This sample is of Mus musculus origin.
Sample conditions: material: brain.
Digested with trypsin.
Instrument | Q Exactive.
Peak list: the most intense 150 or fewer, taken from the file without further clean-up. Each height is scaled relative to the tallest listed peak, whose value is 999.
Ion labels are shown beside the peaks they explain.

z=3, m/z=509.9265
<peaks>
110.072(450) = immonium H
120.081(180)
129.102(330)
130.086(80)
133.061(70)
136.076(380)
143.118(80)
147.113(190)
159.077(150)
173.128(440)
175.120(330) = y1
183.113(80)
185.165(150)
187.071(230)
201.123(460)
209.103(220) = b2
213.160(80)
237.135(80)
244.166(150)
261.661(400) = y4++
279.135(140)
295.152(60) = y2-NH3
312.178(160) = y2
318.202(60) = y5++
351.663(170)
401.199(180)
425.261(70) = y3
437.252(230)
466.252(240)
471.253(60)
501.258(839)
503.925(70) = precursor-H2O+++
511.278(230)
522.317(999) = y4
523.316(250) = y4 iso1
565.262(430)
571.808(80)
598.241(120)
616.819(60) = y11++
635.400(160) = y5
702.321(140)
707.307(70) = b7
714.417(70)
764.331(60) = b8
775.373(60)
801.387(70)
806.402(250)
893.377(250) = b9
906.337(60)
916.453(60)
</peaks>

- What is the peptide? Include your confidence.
  AHSPQGEGEIPLHR
Reliability: 0.99
Lower-ranked matches: none in contention